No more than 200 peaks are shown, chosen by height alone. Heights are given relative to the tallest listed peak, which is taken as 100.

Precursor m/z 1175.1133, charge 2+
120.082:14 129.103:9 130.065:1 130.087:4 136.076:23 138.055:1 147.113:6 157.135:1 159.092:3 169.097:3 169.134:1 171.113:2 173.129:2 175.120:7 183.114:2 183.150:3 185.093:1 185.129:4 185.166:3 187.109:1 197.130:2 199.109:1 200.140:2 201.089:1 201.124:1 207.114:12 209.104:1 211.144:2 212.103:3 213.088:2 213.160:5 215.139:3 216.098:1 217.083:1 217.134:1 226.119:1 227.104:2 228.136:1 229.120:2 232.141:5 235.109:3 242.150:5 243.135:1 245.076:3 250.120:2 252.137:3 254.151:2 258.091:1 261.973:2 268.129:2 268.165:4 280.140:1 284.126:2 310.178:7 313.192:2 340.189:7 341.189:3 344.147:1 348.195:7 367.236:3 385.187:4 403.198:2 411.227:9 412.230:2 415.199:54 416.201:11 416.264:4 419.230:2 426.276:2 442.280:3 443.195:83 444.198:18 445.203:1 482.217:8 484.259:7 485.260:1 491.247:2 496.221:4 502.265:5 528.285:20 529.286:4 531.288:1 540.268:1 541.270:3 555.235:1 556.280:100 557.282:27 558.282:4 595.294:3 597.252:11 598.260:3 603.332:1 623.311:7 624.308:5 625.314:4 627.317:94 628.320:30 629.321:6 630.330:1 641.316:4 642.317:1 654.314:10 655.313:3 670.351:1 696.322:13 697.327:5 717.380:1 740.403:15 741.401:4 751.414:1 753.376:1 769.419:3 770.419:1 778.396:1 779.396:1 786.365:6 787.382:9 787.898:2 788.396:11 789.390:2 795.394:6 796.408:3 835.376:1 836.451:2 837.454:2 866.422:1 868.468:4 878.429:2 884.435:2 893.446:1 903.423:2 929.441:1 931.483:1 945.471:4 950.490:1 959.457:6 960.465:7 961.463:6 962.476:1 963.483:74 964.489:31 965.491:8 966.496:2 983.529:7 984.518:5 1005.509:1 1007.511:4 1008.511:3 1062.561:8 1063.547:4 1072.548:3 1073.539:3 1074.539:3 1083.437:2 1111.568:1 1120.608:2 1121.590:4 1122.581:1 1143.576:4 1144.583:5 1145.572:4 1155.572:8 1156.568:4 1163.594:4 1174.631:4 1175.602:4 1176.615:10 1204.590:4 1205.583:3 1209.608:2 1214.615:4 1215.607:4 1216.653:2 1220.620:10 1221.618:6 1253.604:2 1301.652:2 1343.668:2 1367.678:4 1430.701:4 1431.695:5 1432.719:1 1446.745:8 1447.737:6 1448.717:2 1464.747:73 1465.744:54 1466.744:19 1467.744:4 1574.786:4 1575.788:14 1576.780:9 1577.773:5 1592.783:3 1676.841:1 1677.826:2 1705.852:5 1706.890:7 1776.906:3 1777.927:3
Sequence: QPAYLALQPFGTVPAVVDGDYK
Chance of being right: 0.99
Chemical formula: C110H165N25O32
Precursor error: +2.9 ppm
Matched intensity: 67%
Bond coverage: 17 of 21
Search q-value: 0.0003
Species: Arabidopsis thaliana
Observed mass: 2348.212 Da
Labelled peaks:
147.113	y1
310.178	y2
482.217	y4
597.252	y5
696.322	y6
795.394	y7
866.422	y8
963.483	y9
1062.561	y10
1163.594	y11
1220.620	y12
1367.678	y13
1464.747	y14
1592.783	y15
1705.852	y16
1776.906	y17
226.119	b2
129.103	y1-H2O
130.087	y1-NH3
945.471	y9-H2O
1145.572	y11-H2O
1446.745	y14-H2O
1574.786	y15-H2O
1575.788	y15-NH3
787.898	y15-H2O 2+
788.396	y15-NH3 2+
443.195	b4-NH3
556.280	b5-NH3
627.317	b6-NH3
740.403	b7-NH3
868.468	b8-NH3
157.135	LA-CO internal
169.097	PA internal
169.134	VP-CO internal
171.113	AV internal
173.129	TV-CO internal
183.114	TV-H2O internal
185.129	LA internal
197.130	VP internal
201.124	TV internal
207.114	AY-CO internal
235.109	AY internal
242.150	LQ internal
268.165	VPA internal
348.195	AYL internal
367.236	VPAV internal
403.198	PFGT internal
419.230	AYLA internal
502.265	PFGTV internal
120.082	F immonium
136.076	Y immonium
444.198	b4-NH3 M+1
445.203	b4-NH3 M+2
557.282	b5-NH3 M+1
558.282	b5-NH3 M+2
598.260	y5 M+1
628.320	b6-NH3 M+1
629.321	b6-NH3 M+2
630.330	b6-NH3 M+3
697.327	y6 M+1
741.401	b7-NH3 M+1
964.489	y9 M+1
965.491	y9 M+2
966.496	y9 M+3
1221.618	y12 M+1
1447.737	y14-H2O M+1
1465.744	y14 M+1
1466.744	y14 M+2
1467.744	y14 M+3
1576.780	y15-NH3 M+1
1577.773	y15-NH3 M+2

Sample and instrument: Species sampled: Arabidopsis thaliana. Sample details: strain: Col-0; genotype: wild type; material: seedlings (cotyledons); treatment: none (no lincomycin); time: 6 days after sowing; extract: soluble protein fraction. Proteolysis was carried out with trypsin. Instrument: Q Exactive.